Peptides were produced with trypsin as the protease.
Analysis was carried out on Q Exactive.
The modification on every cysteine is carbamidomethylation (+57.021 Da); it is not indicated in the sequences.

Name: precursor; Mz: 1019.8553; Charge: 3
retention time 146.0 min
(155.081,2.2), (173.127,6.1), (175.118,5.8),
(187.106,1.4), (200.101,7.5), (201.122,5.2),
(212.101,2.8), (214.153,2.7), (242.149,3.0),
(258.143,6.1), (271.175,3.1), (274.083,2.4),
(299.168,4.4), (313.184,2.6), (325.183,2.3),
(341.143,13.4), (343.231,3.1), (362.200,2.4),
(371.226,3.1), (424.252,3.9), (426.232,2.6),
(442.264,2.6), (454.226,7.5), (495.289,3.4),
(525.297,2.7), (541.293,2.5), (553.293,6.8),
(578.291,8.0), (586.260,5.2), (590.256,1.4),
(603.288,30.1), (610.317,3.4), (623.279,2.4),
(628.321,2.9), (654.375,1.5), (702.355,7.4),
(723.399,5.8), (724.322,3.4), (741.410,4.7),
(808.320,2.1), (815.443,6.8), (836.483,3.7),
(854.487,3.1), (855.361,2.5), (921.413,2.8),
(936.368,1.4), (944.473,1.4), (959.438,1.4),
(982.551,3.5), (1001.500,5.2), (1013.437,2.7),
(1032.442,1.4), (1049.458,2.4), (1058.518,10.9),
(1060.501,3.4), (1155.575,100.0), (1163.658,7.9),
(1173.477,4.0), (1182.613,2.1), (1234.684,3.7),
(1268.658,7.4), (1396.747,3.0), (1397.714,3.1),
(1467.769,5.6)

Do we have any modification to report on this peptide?
Yes. Mods: oxidation on M14.

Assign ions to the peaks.
175.12 y1, 603.29 y5, 702.36 y6, 815.44 y7, 944.47 y8, 1001.50 y9, 1058.52 y10, 1155.58 y11, 578.29 y11^2+, 1268.66 y12, 201.12 b2, 258.14 b3, 371.23 b4, 442.26 b5, 628.32 b7, 741.41 b8, 854.49 b9, 982.55 b10, 586.26 y5-17, 424.25 b5-18, 495.29 b6-18, 610.32 b7-18, 723.40 b8-18, 836.48 b9-18, 1182.61 b12-18, 173.13 a2, 343.23 a4, 155.08 int(PG), 187.11 int(SV), 200.10 int(AQ), 212.10 int(PGG), 214.15 int(LQ-28), 242.15 int(LQ), 299.17 int(VAQ), 313.18 int(AQL), 325.18 int(LPGG), 341.14 int(PGGE), 454.23 int(PGGEI), 553.29 int(PGGEIV)

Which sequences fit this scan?
TVGLAADLLQSMGM(ox)SVAQLPGGEIVPAMER
Probability correct: 85%
Runners-up: TVGLAADLLQSM(ox)GMSVAQLPGGEIVPAMER, 15%

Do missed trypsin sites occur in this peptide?
None were missed.

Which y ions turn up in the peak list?
y1, y5, y6, y7, y8, y9, y10, y11 and y12.

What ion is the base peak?
It is y11 at m/z 1155.575: the last 11 residues (PGGEIVPAMER), charge 1+.